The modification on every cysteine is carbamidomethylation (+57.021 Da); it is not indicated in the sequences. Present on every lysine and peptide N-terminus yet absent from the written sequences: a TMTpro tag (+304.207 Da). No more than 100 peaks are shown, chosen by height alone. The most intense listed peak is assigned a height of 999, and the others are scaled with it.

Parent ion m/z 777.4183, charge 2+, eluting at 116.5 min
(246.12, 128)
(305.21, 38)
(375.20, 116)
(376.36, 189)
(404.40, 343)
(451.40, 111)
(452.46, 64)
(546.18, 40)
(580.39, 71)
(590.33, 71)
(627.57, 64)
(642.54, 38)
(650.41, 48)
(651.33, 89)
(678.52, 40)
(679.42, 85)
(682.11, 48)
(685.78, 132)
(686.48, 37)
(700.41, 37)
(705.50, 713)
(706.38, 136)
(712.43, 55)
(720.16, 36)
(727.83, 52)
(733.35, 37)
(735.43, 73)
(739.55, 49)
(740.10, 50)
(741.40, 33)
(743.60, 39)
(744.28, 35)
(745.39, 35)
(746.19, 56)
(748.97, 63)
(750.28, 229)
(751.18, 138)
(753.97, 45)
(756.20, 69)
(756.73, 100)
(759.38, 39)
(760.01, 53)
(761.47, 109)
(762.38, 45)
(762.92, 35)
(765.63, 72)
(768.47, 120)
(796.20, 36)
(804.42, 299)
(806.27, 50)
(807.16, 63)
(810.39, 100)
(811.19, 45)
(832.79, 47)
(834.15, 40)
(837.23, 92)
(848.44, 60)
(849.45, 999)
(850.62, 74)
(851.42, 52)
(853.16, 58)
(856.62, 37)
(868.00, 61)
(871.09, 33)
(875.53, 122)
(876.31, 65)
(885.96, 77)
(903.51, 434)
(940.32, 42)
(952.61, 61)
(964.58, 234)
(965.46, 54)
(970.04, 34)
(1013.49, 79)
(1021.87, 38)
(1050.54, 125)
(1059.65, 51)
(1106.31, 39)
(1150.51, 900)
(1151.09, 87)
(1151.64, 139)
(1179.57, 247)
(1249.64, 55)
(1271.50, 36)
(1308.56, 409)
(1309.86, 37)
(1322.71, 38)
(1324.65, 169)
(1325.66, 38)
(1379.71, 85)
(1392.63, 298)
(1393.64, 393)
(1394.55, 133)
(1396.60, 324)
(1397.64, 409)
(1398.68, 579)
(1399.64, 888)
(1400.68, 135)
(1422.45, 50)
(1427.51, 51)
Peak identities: 246.12: y(2) +AR | 375.20: y(3) +E | 651.33: y(5) +FE | 750.28: y(6) +V | 849.45: y(7) +V | 964.58: y(8) +D | 1150.51: y(9) +W | 404.40: b(1) +V | 590.33: b(2) +W | 705.50: b(3) +D | 804.42: b(4) +V | 903.51: b(5) +V | 1050.54: b(6) +F | 1179.57: b(7) +E | 1308.56: b(8) +E | 1379.71: b(9) +A | 733.35: y(6)-NH3 | 376.36: a(1) | 875.53: a(5) | 768.47: prec-H2O 2+ | 706.38: b(3) M+1 | 751.18: y(6) M+1 | 850.62: y(7) M+1 | 965.46: y(8) M+1
Suggested sequence: VWDVVFEEAR
Posterior probability: 99%
Modified residues: only the fixed ones; Chemical formula: C66[13C]7H109N15[15N]2O20; Monoisotopic mass: 1552.8210 Da; Error: +0.7 ppm; Share of listed intensity explained: 47%

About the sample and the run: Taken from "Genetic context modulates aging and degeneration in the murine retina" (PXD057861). Derived from Mus musculus. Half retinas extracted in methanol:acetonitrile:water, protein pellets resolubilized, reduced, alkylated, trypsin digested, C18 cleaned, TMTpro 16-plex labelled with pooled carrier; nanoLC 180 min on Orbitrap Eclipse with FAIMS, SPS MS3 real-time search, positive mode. Experimental condition: material: retina; mixed conditions: nine mouse strains at 4, 12 and 18 months, both sexes, plus pooled carrier channel. Protein cleavage by trypsin. Run on Orbitrap Eclipse, fragmented with CID. Low-resolution MS/MS; allow 0.5 m/z on fragment masses.